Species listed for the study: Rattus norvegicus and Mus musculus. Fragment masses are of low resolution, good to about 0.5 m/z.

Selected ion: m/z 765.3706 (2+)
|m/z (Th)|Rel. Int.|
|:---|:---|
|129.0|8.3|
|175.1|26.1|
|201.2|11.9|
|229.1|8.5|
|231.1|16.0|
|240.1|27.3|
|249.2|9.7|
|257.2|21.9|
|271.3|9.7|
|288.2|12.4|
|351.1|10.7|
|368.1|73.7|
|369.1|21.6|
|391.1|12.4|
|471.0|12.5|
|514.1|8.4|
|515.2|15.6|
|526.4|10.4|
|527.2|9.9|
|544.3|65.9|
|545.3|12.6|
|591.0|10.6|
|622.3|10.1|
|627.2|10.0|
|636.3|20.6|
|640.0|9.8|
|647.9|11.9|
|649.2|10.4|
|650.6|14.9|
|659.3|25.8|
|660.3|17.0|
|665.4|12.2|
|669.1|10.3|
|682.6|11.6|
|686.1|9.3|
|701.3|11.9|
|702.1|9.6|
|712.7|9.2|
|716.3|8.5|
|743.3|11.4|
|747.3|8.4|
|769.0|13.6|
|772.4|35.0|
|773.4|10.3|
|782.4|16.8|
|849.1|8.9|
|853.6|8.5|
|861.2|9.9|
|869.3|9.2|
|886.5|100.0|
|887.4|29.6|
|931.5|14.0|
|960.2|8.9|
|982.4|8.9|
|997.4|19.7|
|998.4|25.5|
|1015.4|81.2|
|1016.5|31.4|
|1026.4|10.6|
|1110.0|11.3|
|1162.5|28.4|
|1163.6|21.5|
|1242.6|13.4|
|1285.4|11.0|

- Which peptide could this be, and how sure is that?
  (-17.03)-QQQFENLDQQLR
Estimated confidence: 0.99

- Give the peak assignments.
  y1 at 175.1 | b2 at 240.1 | y2 at 288.2 | b3-NH3 at 351.1 | b3 at 368.1 | b3 13C at 369.1 | b4 at 515.2 | y4 at 544.3 | y4 13C at 545.3 | b5-NH3 at 627.2 | y5 at 659.3 | y6 at 772.4 | y6 13C at 773.4 | y7 at 886.5 | y7 13C at 887.4 | y8-NH3 at 998.4 | y8 at 1015.4 | y8 13C at 1016.5 | y9 at 1162.5 | y9 13C at 1163.6 | b10 at 1242.6